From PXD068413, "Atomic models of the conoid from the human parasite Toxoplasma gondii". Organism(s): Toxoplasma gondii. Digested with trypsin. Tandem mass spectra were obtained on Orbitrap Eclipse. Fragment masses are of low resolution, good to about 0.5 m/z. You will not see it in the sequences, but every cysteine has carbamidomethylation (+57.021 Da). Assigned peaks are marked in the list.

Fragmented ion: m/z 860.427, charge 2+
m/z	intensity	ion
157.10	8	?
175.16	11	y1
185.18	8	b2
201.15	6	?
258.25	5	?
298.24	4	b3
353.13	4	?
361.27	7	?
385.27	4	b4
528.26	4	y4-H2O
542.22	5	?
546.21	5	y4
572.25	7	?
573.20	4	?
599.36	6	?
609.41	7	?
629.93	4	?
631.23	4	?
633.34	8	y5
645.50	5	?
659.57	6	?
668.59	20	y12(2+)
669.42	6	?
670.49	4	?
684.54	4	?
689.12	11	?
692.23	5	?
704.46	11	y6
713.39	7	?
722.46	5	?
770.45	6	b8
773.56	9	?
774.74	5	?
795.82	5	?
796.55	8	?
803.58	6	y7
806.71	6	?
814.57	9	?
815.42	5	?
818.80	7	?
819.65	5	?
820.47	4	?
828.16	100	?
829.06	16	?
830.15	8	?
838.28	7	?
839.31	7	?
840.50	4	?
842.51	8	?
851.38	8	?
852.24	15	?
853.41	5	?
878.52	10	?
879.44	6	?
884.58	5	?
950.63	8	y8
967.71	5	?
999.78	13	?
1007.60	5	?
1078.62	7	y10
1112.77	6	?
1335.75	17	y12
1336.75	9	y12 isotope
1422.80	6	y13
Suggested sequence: ALLSPCGAFVASQNER - very strong, 98%
Mods: only the fixed ones
Molecular formula: C73H118N22O24S
Theoretical neutral mass: 1718.8410 Da
Cleavages seen: 10 of 15
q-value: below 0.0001
Protein: WDR8 protein isoform 3 family protein (TGME49_216980, S8EX01)
Residues: 431-446
Neutral mass: 1718.839 Da
Order taken from the database: A1-L2, P5-C6, G7-A8, Q13-E15